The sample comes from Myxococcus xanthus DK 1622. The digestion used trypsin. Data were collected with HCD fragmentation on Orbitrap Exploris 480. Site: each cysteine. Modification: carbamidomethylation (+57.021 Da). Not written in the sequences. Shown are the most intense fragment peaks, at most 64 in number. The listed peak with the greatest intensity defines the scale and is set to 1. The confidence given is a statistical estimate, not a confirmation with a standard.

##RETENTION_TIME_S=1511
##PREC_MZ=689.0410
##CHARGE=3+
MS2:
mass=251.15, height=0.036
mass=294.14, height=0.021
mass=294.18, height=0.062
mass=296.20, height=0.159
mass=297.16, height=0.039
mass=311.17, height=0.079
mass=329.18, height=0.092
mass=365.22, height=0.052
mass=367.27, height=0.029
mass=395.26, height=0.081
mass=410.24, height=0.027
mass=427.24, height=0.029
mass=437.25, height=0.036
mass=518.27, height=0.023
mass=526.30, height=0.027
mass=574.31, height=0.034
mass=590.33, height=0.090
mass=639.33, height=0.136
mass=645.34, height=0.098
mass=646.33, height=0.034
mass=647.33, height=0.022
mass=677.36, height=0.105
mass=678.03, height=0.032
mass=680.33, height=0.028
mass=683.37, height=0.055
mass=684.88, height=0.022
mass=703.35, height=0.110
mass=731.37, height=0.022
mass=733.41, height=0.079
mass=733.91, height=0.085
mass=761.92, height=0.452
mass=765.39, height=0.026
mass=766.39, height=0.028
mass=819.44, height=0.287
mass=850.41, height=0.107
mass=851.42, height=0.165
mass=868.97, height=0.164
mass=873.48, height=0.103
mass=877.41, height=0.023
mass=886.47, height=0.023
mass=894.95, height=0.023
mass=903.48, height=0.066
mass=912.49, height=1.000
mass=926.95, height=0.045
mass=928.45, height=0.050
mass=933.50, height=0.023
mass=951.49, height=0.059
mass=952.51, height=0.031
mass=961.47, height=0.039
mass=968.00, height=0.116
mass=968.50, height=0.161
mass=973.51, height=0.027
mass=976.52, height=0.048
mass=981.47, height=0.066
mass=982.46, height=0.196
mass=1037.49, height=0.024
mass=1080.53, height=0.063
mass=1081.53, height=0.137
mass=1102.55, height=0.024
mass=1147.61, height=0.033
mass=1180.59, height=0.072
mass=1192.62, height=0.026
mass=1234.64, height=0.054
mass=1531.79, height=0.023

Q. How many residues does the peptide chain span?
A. Number of residues: 19.

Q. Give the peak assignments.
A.
294.18,y2+ +FK
365.22,y3+ +A
590.33,y5+ +PQ
677.36,y6+ +S
873.48,y8+ +PV
437.25,y8++
684.88,y12++
733.41,y13++ +P
761.92,y14++ +G
819.44,y15++ +D
868.97,y16++ +V
912.49,y17++ +S
976.52,y18++ +Q
329.18,b3+ +LQS
1192.62,b11+
645.34,b12++ +P
886.47,b17++
903.48,y17-H2O++
968.00,y18-NH3++
311.17,b3-H2O+
410.24,b4-H2O+
951.49,b18-NH3++
683.37,prec-NH3+++
297.16,int(PQA)
733.91,y13++ M+1
968.50,y18-NH3++ M+1

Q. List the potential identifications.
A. LQSVDGPPRLEPVSPQAFK (very high)

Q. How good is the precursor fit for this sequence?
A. Theory gives m/z 689.0407; the error is then +0.4 ppm.

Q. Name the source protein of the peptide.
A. Glycosyl transferase, group 1 (MXAN_2992, Q1D822), residues 862 to 880.

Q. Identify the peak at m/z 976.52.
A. m/z 976.52 is identified as y18++, representing the last 18 residues (QSVDGPPRLEPVSPQAFK), charge 2+.